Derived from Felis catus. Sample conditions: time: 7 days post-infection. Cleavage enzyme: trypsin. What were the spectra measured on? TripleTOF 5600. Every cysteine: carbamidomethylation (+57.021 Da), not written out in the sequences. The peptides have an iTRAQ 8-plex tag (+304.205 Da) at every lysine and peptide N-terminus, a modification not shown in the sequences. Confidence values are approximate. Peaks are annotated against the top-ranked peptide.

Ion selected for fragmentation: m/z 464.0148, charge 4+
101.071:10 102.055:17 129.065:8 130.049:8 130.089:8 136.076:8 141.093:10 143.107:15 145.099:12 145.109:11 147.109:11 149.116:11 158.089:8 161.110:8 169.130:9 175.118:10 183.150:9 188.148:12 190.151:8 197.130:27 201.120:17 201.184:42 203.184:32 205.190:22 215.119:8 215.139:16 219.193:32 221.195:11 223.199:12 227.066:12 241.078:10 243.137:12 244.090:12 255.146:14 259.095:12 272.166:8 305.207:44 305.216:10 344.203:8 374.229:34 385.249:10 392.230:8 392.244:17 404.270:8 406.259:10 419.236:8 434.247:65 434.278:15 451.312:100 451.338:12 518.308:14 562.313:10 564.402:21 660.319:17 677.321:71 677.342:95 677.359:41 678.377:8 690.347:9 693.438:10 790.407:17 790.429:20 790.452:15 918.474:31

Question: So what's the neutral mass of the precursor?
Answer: A neutral mass of 1852.030 Da follows from (m/z − 1.00728) × 4.

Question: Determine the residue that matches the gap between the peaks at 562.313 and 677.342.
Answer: Peak-to-peak difference 115.029; matches aspartate (D), residue mass 115.027.

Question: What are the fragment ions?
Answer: 451.312 -> y1, 564.402 -> y2, 693.438 -> y3, 434.247 -> b1, 562.313 -> b2, 677.342 -> b3, 790.429 -> b4, 918.474 -> b5, 660.319 -> b3-NH3, 406.259 -> a1, 101.071 -> immonium Q, 102.055 -> immonium E

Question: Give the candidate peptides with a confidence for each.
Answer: EQDLQLEELK
Assignment confidence: 99%
Not ruled out: n/a

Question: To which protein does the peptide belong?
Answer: General vesicular transport factor p115 (USO1, A0ABI7X9N0), residues 672 to 681.

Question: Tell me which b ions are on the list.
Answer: b1, b2, b3, b4 and b5.